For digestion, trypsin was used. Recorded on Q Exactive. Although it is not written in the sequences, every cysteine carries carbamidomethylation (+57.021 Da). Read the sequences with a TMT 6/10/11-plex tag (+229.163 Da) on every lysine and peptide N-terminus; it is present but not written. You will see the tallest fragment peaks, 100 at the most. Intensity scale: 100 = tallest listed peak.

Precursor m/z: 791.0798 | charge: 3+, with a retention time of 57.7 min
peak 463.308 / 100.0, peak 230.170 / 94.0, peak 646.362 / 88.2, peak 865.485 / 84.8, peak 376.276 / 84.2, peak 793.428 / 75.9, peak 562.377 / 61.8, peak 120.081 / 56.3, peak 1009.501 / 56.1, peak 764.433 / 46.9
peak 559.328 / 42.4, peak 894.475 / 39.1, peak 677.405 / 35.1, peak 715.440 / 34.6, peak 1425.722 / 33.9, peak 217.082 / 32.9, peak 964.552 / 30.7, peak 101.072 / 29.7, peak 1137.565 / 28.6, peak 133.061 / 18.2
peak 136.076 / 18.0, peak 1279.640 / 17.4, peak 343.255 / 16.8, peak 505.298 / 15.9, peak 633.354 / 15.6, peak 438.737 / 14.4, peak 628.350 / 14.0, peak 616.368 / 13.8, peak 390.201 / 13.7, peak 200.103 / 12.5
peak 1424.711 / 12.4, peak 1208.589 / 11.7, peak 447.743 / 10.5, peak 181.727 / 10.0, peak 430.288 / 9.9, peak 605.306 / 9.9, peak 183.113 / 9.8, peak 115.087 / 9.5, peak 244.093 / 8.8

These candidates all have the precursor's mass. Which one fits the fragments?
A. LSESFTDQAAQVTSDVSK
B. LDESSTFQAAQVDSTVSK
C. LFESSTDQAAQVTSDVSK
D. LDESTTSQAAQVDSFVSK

The answer is A. Matched b and y fragment ions: 17 for A, 10 for B, 14 for C and 4 for D.

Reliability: secure
Ion assignments:
- 101.072: immonium Q
- 120.081: immonium F
- 200.103: int QA
- 217.082: int SE
- 230.170: whole tag
- 244.093: int DQ
- 343.255: b1+
- 376.276: y1+
- 430.288: b2+
- 463.308: y2+
- 559.328: b3+
- 562.377: y3+
- 628.350: b4-H2O+
- 646.362: b4+
- 677.405: y4+
- 764.433: y5+
- 793.428: b5+
- 865.485: y6+
- 894.475: b6+
- 964.552: y7+
- 1009.501: b7+
- 1137.565: b8+
- 1208.589: b9+
- 1279.640: b10+